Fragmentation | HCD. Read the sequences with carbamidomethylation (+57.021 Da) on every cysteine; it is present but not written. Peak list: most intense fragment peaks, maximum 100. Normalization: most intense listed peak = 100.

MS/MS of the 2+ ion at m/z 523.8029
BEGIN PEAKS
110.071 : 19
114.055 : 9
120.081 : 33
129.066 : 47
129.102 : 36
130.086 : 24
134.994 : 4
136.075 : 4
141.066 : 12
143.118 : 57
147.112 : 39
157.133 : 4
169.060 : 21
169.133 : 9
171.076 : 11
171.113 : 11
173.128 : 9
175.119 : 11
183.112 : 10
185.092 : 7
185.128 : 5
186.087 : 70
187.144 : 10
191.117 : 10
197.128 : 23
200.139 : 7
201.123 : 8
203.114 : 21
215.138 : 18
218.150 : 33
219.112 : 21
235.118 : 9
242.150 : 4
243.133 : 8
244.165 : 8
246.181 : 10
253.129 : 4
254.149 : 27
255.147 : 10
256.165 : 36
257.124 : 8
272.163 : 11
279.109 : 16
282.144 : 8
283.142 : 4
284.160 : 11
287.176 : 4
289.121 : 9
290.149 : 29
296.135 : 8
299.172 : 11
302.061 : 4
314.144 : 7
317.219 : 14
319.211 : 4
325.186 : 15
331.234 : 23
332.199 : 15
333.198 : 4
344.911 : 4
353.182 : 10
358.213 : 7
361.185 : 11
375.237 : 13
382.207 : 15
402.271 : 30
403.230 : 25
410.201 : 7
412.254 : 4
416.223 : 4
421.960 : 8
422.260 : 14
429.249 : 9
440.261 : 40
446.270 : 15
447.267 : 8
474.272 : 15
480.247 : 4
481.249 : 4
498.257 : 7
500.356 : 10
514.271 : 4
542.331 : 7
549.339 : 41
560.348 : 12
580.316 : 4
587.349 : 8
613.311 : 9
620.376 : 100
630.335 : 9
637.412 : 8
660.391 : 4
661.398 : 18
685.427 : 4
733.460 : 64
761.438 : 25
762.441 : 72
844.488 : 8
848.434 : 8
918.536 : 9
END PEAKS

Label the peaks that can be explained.
* 147.112 = y1 +K
* 218.150 = y2 +A
* 331.234 = y3 +L
* 402.271 = y4 +A
* 549.339 = y5 +F
* 620.376 = y6 +A
* 733.460 = y7 +L
* 918.536 = y9 +GQ
* 129.066 = b2 +GA
* 186.087 = b3 +G
* 314.144 = b4 +Q
* 129.102 = y1-H2O
* 130.086 = y1-NH3
* 200.139 = y2-H2O
* 201.123 = y2-NH3
* 844.488 = y8-NH3
* 296.135 = b4-H2O
* 410.201 = b5-NH3
* 256.165 = int. ALA
* 257.124 = int. AGQ
* 290.149 = int. AFA
* 299.172 = int. GQL
* 120.081 = F immonium

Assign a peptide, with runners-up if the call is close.
GAGQLAFALAK
Estimated probability: 0.99